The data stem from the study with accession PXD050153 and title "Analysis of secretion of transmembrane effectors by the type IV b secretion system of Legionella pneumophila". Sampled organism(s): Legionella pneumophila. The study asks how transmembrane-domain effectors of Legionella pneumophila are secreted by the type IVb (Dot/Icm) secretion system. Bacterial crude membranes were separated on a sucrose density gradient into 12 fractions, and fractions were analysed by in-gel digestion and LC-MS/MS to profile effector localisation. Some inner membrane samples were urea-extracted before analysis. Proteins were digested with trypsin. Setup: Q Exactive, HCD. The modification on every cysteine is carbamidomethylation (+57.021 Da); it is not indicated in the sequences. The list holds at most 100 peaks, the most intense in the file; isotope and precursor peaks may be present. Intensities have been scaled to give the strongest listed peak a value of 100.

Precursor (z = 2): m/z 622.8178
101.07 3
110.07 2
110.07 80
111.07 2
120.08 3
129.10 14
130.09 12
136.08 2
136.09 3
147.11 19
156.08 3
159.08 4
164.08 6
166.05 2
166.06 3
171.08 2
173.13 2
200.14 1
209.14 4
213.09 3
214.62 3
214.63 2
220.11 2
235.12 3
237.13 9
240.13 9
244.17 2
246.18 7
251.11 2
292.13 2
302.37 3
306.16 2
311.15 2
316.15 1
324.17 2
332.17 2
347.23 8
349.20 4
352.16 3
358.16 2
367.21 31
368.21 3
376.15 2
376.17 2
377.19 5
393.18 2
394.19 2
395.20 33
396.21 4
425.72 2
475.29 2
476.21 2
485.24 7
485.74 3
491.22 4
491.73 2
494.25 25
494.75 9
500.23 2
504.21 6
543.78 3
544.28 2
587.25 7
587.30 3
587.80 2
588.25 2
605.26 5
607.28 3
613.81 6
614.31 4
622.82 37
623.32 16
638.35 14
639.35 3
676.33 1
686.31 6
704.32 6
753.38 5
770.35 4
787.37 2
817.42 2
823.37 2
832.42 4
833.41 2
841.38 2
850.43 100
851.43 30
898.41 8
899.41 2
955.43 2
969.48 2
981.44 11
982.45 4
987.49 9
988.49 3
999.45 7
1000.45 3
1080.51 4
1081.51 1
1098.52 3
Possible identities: {"ASVHPDYQTVK": 0.99}
Modifications: none
Molecular formula: C55H85N15O18
Matched intensity: 88%
Source protein: Large ribosomal subunit protein bL31 (rpmE, Q5ZXT1)
Protein positions: 3-13
Observed mass: 1243.621 Da
Residues whose order the peaks leave open: none
Ions assigned:
147.11	y1
246.18	y2
347.23	y3
475.29	y4
638.35	y5
753.38	y6
377.19	y6²⁺
850.43	y7
425.72	y7²⁺
987.49	y8
494.25	y8²⁺
543.78	y9²⁺
587.30	y10²⁺
159.08	b2
395.20	b4
607.28	b6
770.35	b7
898.41	b8
999.45	b9
500.23	b9²⁺
1098.52	b10
129.10	y1-H2O
130.09	y1-NH3
832.42	y7-H2O
833.41	y7-NH3
969.48	y8-H2O
485.24	y8-H2O²⁺
240.13	b3-H2O
981.44	b9-H2O
491.22	b9-H2O²⁺
1080.51	b10-H2O
367.21	a4
613.81	p-H2O²⁺
622.82	p²⁺
209.14	internal VH-CO
213.09	internal PD
235.12	internal HP
237.13	internal VH
292.13	internal YQ
306.16	internal SVH-H2O
324.17	internal SVH
376.15	internal PDY
393.18	internal YQT
504.21	internal PDYQ
605.26	internal PDYQT
704.32	internal PDYQTV
101.07	imm Q
110.07	imm H
136.08	imm Y
111.07	imm H 13C
368.21	a4 13C
396.21	b4 13C
485.74	y8-H2O²⁺ 13C
491.73	b9-H2O²⁺ 13C
494.75	y8²⁺ 13C
544.28	y9²⁺ 13C
587.80	y10²⁺ 13C
614.31	p-H2O²⁺ 13C
623.32	p²⁺ 13C
639.35	y5 13C
851.43	y7 13C
899.41	b8 13C
982.45	b9-H2O 13C
988.49	y8 13C
1000.45	b9 13C
1081.51	b10-H2O 13C